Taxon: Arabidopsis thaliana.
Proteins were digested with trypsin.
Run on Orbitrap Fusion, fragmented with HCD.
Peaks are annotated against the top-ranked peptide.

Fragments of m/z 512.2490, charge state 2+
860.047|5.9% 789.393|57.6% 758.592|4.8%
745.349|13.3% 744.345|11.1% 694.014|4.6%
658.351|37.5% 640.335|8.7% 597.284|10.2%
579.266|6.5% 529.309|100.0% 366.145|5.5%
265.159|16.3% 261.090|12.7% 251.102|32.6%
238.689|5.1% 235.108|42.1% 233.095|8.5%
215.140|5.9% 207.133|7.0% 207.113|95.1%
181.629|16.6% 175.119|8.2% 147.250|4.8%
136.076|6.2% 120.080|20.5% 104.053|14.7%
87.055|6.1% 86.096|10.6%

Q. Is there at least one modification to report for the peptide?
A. No, nothing to report.

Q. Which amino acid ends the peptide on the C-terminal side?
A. Arginine (R).

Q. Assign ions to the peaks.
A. y1 (175.119) | y5 (529.309) | y5(2+) (265.159) | y6 (658.351) | y7 (789.393) | b2 (235.108) | b3 (366.145) | y6-18 (640.335) | b7-18 (744.345) | a2 (207.113) | internal ME-28 (233.095) | internal ME (261.090) | Imm-M (104.053) | Imm-F (120.080)

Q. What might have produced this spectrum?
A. SFMEPAVSR 98%

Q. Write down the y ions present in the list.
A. y1, y5, y6 and y7.

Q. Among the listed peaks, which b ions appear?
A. b2 and b3.

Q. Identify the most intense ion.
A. m/z 529.309 is y5: the last 5 residues (PAVSR), charge 1+.